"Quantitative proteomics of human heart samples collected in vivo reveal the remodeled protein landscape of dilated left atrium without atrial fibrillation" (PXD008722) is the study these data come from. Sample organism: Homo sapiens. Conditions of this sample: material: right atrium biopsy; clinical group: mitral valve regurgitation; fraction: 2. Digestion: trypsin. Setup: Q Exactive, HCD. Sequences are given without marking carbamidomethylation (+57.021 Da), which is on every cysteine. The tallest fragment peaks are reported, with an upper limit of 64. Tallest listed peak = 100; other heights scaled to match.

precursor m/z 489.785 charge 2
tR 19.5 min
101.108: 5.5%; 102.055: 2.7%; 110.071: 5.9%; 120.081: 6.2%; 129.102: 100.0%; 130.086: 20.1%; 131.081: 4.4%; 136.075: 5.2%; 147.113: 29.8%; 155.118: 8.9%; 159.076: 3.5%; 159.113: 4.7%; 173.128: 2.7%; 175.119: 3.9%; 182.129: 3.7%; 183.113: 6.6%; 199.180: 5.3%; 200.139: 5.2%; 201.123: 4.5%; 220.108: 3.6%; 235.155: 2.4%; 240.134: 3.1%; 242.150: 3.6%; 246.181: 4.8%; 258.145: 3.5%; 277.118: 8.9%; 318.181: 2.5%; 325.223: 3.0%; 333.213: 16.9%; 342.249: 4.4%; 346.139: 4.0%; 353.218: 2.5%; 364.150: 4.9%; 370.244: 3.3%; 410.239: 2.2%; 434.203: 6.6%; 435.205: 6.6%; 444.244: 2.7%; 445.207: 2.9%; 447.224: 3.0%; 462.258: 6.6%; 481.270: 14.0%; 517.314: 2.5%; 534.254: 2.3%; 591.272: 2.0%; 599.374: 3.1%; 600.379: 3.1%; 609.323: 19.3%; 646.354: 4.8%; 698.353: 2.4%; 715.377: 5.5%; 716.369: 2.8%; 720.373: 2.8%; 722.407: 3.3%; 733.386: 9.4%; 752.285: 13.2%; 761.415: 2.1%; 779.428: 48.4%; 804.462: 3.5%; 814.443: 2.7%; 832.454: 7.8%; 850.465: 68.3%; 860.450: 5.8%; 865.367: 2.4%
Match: KAGIFQ[Deamidated]SVK 99%
Modifications: deamidation on Q6 | Monoisotopic mass: 977.5546 Da | Matched intensity: 78% | Source protein: Cytochrome c oxidase subunit 6C (COX6C, P09669) | Protein positions: 67-75 | Organism: Homo sapiens | Neutral mass: 977.555 Da | Residues whose order the peaks leave open: none
Fragment matches: y1 at 147.113, y2 at 246.181, y3 at 333.213, y4 at 462.258, y5 at 609.323, y6 at 722.407, y7 at 779.428, y8 at 850.465, b2 at 200.139, b4 at 370.244, b5 at 517.314, b6 at 646.354, b7 at 733.386, b8 at 832.454, y1-18 at 129.102, y1-17 at 130.086, y4-18 at 444.244, y7-18 at 761.415, b2-18 at 182.129, b2-17 at 183.113, b3-17 at 240.134, b4-17 at 353.218, b7-18 at 715.377, b8-18 at 814.443, a1 at 101.108, a4 at 342.249, a8 at 804.462, p-17^2 at 481.270, internal-AGI at 242.150, internal-FQ[Deamidated] at 277.118, internal-GIF at 318.181, internal-FQ[Deamidated]S-18 at 346.139, internal-FQ[Deamidated]S at 364.150, internal-GIFQ[Deamidated] at 447.224, immonium F at 120.081